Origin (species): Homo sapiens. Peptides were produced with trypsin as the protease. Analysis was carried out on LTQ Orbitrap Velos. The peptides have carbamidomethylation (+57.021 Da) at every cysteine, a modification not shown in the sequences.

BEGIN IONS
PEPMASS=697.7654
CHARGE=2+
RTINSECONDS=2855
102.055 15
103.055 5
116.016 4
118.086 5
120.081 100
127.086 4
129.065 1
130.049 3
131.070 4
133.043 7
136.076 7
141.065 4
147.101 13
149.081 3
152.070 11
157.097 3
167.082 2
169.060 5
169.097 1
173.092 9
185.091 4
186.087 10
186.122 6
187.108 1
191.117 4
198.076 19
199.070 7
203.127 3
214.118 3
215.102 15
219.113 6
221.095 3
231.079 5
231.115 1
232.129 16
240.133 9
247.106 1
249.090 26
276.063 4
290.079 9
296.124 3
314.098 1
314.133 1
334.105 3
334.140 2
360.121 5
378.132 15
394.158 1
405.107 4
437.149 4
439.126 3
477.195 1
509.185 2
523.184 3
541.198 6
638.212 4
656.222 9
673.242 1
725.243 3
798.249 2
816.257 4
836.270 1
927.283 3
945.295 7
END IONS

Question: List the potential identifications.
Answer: M[Oxidation]TEYDCEFANV
P(correct): 99%

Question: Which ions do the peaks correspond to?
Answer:
* 102.06 = Imm-E
* 118.09 = y1+
* 120.08 = Imm-F
* 133.04 = Imm-C(cam)
* 136.08 = Imm-Y
* 185.09 = b2-CH4SO+
* 186.09 = int AN
* 191.12 = int FA-CO
* 214.12 = y2-H2O+
* 215.10 = y2-NH3+
* 219.11 = int FA
* 221.10 = a2+
* 231.08 = b2-H2O+
* 232.13 = y2+
* 249.09 = b2+
* 276.06 = int DC
* 290.08 = int CE
* 314.13 = b3-CH4SO+
* 360.12 = b3-H2O+
* 378.13 = b3+
* 394.16 = int TEY
* 405.11 = int DCE
* 437.15 = int CEF
* 439.13 = int YDC
* 477.20 = b4-CH4SO+
* 509.19 = int TEYD
* 523.18 = b4-H2O+
* 541.20 = b4+
* 638.21 = b5-H2O+
* 656.22 = b5+
* 798.25 = b6-H2O+
* 816.26 = b6+
* 927.28 = b7-H2O+
* 945.30 = b7+

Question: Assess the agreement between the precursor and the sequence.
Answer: Theoretical m/z = 697.7656, thus error = -0.3 ppm.